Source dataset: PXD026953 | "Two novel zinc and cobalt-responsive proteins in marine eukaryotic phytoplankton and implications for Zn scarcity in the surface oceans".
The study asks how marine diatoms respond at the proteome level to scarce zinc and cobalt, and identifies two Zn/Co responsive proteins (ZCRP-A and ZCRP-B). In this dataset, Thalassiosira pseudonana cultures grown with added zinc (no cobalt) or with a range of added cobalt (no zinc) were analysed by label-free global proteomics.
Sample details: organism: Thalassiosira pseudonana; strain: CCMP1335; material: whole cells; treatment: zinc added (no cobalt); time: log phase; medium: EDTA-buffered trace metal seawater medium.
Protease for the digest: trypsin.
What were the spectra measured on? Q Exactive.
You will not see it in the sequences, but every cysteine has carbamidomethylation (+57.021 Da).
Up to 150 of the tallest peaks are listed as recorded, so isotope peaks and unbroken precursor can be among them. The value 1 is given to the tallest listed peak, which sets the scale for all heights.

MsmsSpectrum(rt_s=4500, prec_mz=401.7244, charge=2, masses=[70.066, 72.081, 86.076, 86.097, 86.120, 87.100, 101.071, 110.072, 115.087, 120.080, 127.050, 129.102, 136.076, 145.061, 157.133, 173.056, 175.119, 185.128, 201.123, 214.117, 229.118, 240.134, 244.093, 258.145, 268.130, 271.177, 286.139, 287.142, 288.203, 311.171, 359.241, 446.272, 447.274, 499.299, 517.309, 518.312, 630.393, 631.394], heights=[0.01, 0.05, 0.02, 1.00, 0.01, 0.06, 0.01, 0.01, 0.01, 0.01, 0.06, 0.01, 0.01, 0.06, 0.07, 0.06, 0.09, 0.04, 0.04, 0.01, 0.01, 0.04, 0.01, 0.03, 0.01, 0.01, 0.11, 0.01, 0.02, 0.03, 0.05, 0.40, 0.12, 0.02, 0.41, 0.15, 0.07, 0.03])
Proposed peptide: GDLASALR
Reliability: secure, 99%
Modified residues: none
Molecular formula: C33H59N11O12
Monoisotopic mass: 801.4345 Da
Error: -0.3 ppm
From protein: Probable serine protease inhibitor (THAPSDRAFT_23814, B8C789)
Measured neutral mass: 801.434 Da
Stretches of unproven order: G1-D2
Peak labels: y(1) 175.12; y(2) 288.20; y(3) 359.24; y(4) 446.27; y(5) 517.31; y(6) 630.39; b(2) 173.06; b(3) 286.14; y(2)-NH3 271.18; y(5)-H2O 499.30; b(3)-H2O 268.13; a(2) 145.06; a(3) 258.15; int(LA-CO) 157.13; int(LA) 185.13; int(DL-CO) 201.12; int(DL) 229.12; L/I immonium 86.10; L/I immonium M+1 87.10; b(3) M+1 287.14; y(4) M+1 447.27; y(5) M+1 518.31; y(6) M+1 631.39